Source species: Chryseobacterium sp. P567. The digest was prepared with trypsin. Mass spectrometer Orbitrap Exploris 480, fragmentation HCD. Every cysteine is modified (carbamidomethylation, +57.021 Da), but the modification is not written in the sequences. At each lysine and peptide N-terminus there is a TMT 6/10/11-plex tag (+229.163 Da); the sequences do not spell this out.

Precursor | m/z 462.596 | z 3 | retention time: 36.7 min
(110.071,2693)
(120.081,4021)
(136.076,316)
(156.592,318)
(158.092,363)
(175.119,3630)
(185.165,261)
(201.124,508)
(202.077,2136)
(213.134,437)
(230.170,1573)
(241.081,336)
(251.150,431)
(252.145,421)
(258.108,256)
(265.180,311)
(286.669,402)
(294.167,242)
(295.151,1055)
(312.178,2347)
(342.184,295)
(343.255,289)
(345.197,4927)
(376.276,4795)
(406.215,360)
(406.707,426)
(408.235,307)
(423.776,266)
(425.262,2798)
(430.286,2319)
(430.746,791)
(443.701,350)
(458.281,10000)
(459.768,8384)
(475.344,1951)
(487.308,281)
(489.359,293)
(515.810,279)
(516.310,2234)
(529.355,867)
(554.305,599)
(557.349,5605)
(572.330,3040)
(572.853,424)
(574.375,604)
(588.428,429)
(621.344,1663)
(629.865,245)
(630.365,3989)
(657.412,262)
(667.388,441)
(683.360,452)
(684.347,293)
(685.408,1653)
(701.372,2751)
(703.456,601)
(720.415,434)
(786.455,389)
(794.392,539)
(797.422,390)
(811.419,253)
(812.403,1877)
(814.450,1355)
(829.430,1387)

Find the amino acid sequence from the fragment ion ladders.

At charge 3+, a precursor m/z of 462.596 gives a neutral mass of 1384.766 Da.

y series, read from the C-terminus, beginning at water plus a proton (19.018):
y1 175.119: +156.101 = R
y2 312.178: +137.059 = H
y3 425.262: +113.084 = L/I
y4 572.330: +147.068 = F
y5 701.372: +129.042 = E
y6 829.430: +128.058 = Q
Interval from the last y ion to the full peptide (MH+): 556.34 = unidentified residues

b series, N-terminal end first, starting from the mass of a proton (1.007):
b1 345.197: +344.190 = D with the terminal +229.16
b2 458.281: +113.084 = L/I
b3 557.349: +99.068 = V
b4 685.408: +128.059 = Q
b5 814.450: +129.042 = E

The assignment is DLVQEFLHR, and calculation gives its mass as 1384.767 Da. The masses do not tell L from I, so that choice is not read from the ladders.

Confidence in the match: confident
Labelled peaks: {"imm. H": 110.07, "imm. F": 120.08, "y2²⁺": 156.59, "y1-NH3": 158.09, "y1": 175.12, "y3²⁺": 213.13, "cleaved tag": 230.17, "internal LH": 251.15, "internal QE": 258.11, "y4²⁺": 286.67, "y2-H2O": 294.17, "y2-NH3": 295.15, "y2": 312.18, "y5-H2O²⁺": 342.18, "b1": 345.20, "y6-H2O²⁺": 406.22, "y6-NH3²⁺": 406.71, "y3-NH3": 408.24, "y3": 425.26, "a2": 430.29, "b2": 458.28, "a3": 529.36, "b3": 557.35, "y4": 572.33, "a4": 657.41, "y5-H2O": 683.36, "y5-NH3": 684.35, "b4": 685.41, "y5": 701.37, "a5": 786.46, "b5-NH3": 797.42, "y6-H2O": 811.42, "y6-NH3": 812.40, "b5": 814.45, "y6": 829.43}